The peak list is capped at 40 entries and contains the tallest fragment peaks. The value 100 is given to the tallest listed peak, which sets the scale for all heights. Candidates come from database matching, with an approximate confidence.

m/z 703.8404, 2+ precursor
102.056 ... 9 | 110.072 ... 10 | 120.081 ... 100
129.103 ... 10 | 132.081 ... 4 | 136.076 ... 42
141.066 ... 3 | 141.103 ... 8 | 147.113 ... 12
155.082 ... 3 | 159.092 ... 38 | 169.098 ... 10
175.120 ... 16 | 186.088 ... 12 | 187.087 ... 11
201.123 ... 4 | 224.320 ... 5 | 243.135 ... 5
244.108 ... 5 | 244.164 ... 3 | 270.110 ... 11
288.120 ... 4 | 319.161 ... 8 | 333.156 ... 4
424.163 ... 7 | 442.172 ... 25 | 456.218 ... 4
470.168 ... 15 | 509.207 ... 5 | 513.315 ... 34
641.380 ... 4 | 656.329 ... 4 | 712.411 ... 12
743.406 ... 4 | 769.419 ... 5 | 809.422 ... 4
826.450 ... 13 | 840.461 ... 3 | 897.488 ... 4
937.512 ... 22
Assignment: (pyro)-QDGWPALSIHGDK
Est. probability: 0.99
Mods: cyclisation to pyroglutamate on the N-terminus; Elemental formula: C63H91N17O20; Monoisotopic mass: 1405.6626 Da; Mass error: +2.6 ppm; Bond coverage: 6 of 12; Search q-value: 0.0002; Protein match: RNA helicase (SMACR_02116, A0A8S8ZMQ4); Location: 332-344; Observed mass: 1405.666 Da; Residues whose order the peaks leave open: Q1-W4, L7-I9, G11-D12
Peak identities: Imm-H = 110.072, y1-18 = 129.103, y1 = 147.113, Imm-W = 159.092, y3 = 319.161, a4 = 442.172, y4 = 456.218, b4 = 470.168, y7 = 769.419, y8 = 840.461, y9 = 937.512

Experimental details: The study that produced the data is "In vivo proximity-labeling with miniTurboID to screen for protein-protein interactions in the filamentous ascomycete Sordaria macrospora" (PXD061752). Taxon: Sordaria macrospora. Sample details: material: mycelium, biotin affinity-enriched proteins; medium: Biomalt maize medium. The sample was digested using trypsin. The spectra were recorded on Q Exactive HF. Note that fragments of known charge are reported as if singly charged.